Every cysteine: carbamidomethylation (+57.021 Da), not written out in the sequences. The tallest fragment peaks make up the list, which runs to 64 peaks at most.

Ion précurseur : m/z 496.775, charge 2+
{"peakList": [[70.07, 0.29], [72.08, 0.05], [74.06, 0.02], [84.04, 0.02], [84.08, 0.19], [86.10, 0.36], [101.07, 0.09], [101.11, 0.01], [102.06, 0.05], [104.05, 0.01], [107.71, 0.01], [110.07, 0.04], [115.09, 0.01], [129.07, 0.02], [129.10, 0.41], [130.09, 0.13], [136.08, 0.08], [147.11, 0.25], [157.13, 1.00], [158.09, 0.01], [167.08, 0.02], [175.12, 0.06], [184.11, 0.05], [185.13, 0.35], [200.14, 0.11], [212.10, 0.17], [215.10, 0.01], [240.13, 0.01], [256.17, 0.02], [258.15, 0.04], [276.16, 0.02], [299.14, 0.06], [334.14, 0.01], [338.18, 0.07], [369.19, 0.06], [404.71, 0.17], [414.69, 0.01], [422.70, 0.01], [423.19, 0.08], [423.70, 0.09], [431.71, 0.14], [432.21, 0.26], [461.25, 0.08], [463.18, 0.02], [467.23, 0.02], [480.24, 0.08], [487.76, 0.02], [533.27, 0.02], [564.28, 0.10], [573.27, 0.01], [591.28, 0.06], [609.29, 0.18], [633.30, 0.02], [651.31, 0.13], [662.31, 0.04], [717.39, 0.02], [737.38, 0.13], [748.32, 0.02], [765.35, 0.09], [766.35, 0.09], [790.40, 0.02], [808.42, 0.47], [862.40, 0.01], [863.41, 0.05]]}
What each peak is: {"y1": 147.11, "y2": 276.16, "y4": 480.24, "y5": 609.29, "y6": 737.38, "y6++": 369.19, "y7": 808.42, "y7++": 404.71, "y8++": 461.25, "b2": 185.13, "b3": 256.17, "b7": 717.39, "y1-H2O": 129.10, "y1-NH3": 130.09, "y2-H2O": 258.15, "y5-H2O": 591.28, "y7-H2O": 790.40, "a2": 157.13, "precursor-H2O++": 487.76, "internal AK": 200.14, "internal EGF": 334.14, "internal EGFE": 463.18, "imm. E-H2O": 84.04, "imm. K-NH3": 84.08, "imm. L/I": 86.10, "imm. K": 101.11, "imm. E": 102.06}
ID: AIAKEGFEK
Match confidence: high, 99%
Could also be: nothing close
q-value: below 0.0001; Taxon: Nasonia vitripennis; Precursor neutral mass: 991.535 Da; Residues whose order the peaks leave open: G6-F7

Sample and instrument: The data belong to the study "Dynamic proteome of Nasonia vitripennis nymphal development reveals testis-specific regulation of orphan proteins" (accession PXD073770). Biological source: Nasonia vitripennis. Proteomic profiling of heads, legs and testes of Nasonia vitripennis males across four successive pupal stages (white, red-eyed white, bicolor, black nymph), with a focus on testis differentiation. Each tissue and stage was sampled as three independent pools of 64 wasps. The peptides come from proteins digested with trypsin. These spectra were measured on Q Exactive HF.